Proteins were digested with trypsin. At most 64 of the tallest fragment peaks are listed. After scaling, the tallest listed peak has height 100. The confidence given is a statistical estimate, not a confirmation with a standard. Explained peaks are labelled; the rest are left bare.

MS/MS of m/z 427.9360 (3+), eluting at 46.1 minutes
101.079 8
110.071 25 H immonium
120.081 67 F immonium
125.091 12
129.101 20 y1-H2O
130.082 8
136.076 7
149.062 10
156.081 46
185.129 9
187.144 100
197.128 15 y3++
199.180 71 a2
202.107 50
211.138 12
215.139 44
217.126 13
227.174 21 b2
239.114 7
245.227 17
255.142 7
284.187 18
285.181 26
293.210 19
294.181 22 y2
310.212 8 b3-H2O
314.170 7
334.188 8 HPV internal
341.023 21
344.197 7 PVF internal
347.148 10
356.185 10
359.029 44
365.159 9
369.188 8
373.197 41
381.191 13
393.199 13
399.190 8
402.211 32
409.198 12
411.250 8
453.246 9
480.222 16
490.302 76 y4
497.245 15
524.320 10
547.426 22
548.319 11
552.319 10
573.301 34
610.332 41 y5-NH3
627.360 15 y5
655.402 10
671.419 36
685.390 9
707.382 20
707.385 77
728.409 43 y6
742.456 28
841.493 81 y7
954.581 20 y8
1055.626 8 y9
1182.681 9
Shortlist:
#1 LLTLLTHPVFK [99%]
PTMs: none | Error: +0.4 ppm | Bonds covered: 8 of 10